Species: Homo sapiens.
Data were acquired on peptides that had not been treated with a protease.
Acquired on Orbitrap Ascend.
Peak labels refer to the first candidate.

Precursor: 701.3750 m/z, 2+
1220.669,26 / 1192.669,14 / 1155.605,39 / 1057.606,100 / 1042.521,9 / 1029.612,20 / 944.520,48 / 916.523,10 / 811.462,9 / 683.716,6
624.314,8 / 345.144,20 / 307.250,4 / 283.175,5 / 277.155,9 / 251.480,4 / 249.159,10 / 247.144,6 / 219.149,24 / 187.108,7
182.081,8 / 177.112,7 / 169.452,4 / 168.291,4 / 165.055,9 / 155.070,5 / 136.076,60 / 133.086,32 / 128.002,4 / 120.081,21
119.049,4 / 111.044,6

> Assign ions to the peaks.
immonium F 120.081, immonium Y 136.076, y1 182.081, a2 219.149, b2 247.144, int LY-CO 249.159, int LY 277.155, y2 345.144, a8 916.523, b8 944.520, a9 1029.612, y8 1042.521, b9 1057.606, y9 1155.605, a10 1192.669, b10 1220.669

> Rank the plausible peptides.
1. FVIEREGLLYY (high)

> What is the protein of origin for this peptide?
Cadherin-17 (CDH17, Q12864), residues 70 to 80.

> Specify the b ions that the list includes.
b2, b8, b9 and b10.